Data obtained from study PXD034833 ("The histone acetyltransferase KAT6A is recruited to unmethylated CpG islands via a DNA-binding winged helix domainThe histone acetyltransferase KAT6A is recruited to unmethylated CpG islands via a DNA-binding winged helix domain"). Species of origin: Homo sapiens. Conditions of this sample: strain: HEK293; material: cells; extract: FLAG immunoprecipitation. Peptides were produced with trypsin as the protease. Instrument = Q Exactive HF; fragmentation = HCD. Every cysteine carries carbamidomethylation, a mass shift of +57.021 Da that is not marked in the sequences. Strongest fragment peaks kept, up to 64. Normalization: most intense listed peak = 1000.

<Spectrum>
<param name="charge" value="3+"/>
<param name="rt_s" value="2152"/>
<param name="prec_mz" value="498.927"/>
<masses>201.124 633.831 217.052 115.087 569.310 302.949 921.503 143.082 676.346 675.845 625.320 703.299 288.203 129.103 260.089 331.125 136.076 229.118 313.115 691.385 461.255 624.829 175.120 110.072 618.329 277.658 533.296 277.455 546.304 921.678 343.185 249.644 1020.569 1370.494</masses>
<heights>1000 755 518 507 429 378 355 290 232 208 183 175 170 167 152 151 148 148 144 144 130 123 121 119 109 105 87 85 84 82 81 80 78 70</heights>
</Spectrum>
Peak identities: 110.072: imm H | 175.120: y1 | 201.124: a2 | 229.118: b2 | 277.658: y4++ | 288.203: y2 | 569.310: y9++ | 624.829: y10-H2O++ | 625.320: y10-NH3++ | 633.831: y10++
Ranked matches:
1. DLETRPTQHELR - 0.90
Mods: none
Monoisotopic mass: 1493.7587 Da
Matched intensity: 41%
Organism: Homo sapiens
Stretches of unproven order: D1-L2, T4-Q8, H9-E10